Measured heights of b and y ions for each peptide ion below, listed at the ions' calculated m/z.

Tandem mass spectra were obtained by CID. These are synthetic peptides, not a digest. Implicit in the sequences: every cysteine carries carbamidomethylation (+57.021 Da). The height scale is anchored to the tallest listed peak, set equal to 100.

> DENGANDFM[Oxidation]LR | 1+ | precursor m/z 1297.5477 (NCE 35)
582.31 28 y4
697.33 2 y5
811.38 1 y6
882.41 2 y7
939.44 3 y8
1053.48 26 y9
1123.44 2 b10
1182.52 100 y10

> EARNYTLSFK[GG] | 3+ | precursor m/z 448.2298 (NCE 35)
201.09 1 b2
204.62 2 y2(2+)
248.13 13 y3(2+)
261.16 18 y1
304.67 19 y4(2+)
317.65 1 b5(2+)
355.20 4 y5(2+)
368.17 9 b6(2+)
408.22 29 y2
424.72 12 b7(2+)
436.73 100 y6(2+)
468.23 10 b8(2+)
493.75 2 y7(2+)
495.26 48 y3
541.77 5 b9(2+)
571.80 3 y8(2+)
608.34 16 y4
634.29 3 b5
709.39 3 y5
735.34 4 b6
848.43 2 b7

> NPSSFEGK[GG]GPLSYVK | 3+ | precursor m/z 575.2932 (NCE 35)
212.10 13 b2
246.18 6 y2
248.64 4 y4(2+)
299.14 4 b3
353.71 40 y6(2+)
382.22 38 y7(2+)
386.17 4 b4
409.24 15 y3
481.22 15 b8(2+)
496.28 28 y4
503.29 23 y8(2+)
509.73 19 b9(2+)
531.80 87 y9(2+)
533.24 11 b5
558.26 43 b10(2+)
596.32 15 y10(2+)
609.36 9 y5
614.80 6 b11(2+)
658.32 6 b12(2+)
662.28 26 b6
669.86 19 y11(2+)
706.41 64 y6
713.37 72 y12(2+)
719.30 11 b7
739.85 11 b13(2+)
756.89 94 y13(2+)
763.43 100 y7
789.38 15 b14(2+)
805.41 32 y14(2+)
961.44 4 b8
1018.46 4 b9